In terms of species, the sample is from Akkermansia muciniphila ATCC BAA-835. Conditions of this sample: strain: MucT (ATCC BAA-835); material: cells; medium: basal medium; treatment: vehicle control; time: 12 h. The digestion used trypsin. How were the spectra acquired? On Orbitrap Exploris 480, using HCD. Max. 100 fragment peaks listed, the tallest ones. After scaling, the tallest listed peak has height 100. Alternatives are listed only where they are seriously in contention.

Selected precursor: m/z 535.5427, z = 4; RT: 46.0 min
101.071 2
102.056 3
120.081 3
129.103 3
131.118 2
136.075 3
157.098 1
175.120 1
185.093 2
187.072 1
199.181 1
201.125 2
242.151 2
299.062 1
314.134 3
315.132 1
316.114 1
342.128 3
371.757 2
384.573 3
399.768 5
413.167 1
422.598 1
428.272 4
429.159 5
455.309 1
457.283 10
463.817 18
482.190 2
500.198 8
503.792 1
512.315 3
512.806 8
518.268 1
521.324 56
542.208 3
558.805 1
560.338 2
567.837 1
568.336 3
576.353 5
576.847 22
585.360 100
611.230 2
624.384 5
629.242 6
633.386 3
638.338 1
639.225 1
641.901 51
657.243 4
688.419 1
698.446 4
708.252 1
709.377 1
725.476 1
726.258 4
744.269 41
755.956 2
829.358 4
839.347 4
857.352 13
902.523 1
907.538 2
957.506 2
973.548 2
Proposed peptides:
- SPEDAEDILQDALVRLARK | high, 98%
PTMs: none | Elemental formula: C91H155N27O32 | Precursor mass error: +4.0 ppm | Intensity explained: 72% | Bond coverage: 10 of 18 | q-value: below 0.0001 | Taxon: Akkermansia muciniphila | Neutral mass: 2138.142 Da | Residues whose order the peaks leave open: S1-P2, Q10-D11, A12-L13, V14-K19
Peak identities:
  585.360 y10²⁺
  641.901 y11²⁺
  744.269 b7
  576.847 y10-NH3²⁺
  463.817 y8²⁺
  857.352 b8
  500.198 b5
  629.242 b6
  576.353 y10-H2O²⁺
  429.159 b4
  839.347 b8-H2O
  829.358 a8
  698.446 y12²⁺
  726.258 b7-H2O
  428.272 y11³⁺
  342.128 internal PED
  314.134 b3
  542.208 internal PEDAE
  102.056 immonium E
  129.103 y1-H2O
  633.386 y11-NH3²⁺
  755.956 y13²⁺
  185.093 b2
  101.071 immonium Q
  611.230 b6-H2O
  482.190 b5-H2O
  371.757 y6²⁺
  242.151 internal LQ
  455.309 y8-NH3²⁺
  157.098 a2
  316.114 internal EDA
  413.167 internal PEDA
  725.476 y6-NH3
  315.132 internal QDA
  187.072 internal DA